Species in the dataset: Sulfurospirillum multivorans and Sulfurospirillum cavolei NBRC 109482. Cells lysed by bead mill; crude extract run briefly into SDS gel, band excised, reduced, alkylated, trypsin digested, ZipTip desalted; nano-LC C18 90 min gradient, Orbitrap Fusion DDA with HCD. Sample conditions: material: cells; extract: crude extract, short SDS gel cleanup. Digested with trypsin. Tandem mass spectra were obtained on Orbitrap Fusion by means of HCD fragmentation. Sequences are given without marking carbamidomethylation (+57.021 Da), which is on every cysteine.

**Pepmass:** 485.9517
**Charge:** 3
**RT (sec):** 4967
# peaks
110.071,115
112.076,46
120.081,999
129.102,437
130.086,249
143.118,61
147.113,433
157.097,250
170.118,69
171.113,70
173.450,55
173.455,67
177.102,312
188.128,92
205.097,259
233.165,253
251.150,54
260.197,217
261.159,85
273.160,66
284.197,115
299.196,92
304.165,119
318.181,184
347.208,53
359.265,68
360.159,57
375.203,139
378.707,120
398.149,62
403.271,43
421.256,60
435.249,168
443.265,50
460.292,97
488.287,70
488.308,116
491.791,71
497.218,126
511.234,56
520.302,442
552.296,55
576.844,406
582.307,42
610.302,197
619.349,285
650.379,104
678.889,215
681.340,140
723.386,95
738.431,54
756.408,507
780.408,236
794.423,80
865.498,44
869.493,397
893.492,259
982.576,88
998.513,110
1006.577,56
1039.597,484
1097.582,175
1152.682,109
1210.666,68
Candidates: {"VGFLGLLHMEVIK": "secure"}
Elemental formula: C69H114N16O16S; Calculated monoisotopic mass: 1454.8319 Da; Matched intensity: 79%; Cleavages seen: 12 of 12; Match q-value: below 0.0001; Protein: Elongation factor 4 (lepA, A0AA86AJ50); Location: 341-353; Residues the ladder does not order: none
Fragment assignments: imm. H (110.071), imm. F (120.081), a2 (129.102), y1-NH3 (130.086), int LG-CO (143.118), y1 (147.113), b2 (157.097), int LG (171.113), int GF-CO (177.102), int GF (205.097), int FL-CO (233.165), int LH (251.150), y2 (260.197), int FL (261.159), int LGL (284.197), b3 (304.165), int GFL (318.181), y3 (359.265), int MEV (360.159), int GFLG (375.203), y6++ (378.707), int HME (398.149), int GLLH (421.256), y7++ (435.249), y4 (488.308), y8++ (491.791), int HMEV (497.218), int LHME (511.234), y9++ (520.302), y10++ (576.844), y5 (619.349), y11++ (650.379), y12++ (678.889), y6 (756.408), y7 (869.493), y8 (982.576), y9 (1039.597), b10 (1097.582), y10 (1152.682)